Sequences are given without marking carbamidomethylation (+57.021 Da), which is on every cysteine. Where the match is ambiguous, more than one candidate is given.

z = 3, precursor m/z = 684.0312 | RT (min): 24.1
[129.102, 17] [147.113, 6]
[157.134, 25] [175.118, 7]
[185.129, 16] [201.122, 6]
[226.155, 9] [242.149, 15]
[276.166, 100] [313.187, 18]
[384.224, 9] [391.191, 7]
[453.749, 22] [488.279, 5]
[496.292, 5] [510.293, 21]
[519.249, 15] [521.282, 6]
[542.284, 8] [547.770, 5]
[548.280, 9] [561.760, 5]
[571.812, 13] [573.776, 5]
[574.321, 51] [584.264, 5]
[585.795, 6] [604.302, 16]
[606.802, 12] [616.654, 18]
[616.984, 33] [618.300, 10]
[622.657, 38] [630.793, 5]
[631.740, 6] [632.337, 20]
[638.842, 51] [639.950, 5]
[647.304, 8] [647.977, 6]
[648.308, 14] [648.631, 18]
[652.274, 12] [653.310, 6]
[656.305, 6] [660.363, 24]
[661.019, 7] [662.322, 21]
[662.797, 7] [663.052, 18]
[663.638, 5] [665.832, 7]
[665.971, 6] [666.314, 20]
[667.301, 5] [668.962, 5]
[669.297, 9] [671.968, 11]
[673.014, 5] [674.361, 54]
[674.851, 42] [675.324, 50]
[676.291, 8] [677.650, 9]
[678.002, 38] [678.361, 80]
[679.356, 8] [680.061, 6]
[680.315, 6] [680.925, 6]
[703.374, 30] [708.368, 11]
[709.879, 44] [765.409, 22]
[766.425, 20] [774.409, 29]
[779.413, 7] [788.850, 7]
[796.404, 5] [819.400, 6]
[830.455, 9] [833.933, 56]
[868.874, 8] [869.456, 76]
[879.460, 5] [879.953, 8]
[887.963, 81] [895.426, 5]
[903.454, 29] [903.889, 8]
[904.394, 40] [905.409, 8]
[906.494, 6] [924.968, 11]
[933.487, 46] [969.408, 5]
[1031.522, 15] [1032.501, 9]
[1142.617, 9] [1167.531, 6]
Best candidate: ALQAHRTQLQEAALQDTR 99%
Mods: none; Error: +0.1 ppm; Precursor neutral mass: 2049.072 Da
Peak labels:
- 157.134: a2
- 175.118: y1
- 185.129: b2
- 242.149: int LQ
- 276.166: y2
- 313.187: b3
- 384.224: b4
- 391.191: y3
- 453.749: b8++
- 510.293: b9++
- 519.249: y4
- 521.282: b5
- 574.321: b10++
- 622.657: y16+++
- 632.337: y5
- 638.842: b11++
- 660.363: b6-NH3
- 674.361: b12++
- 678.361: parent-NH3+++
- 703.374: y6
- 709.879: b13++
- 765.409: y13++
- 766.425: b14++
- 774.409: y7
- 830.455: b15++
- 833.933: y14++
- 869.456: y15++
- 879.460: b16-NH3++
- 887.963: b16++
- 903.454: y8
- 906.494: b8
- 924.968: y16-NH3++
- 933.487: y16++
- 1031.522: y9

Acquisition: Conditions of this sample: run type: standard. Fragment ions were generated by HCD. Material: synthetic peptides.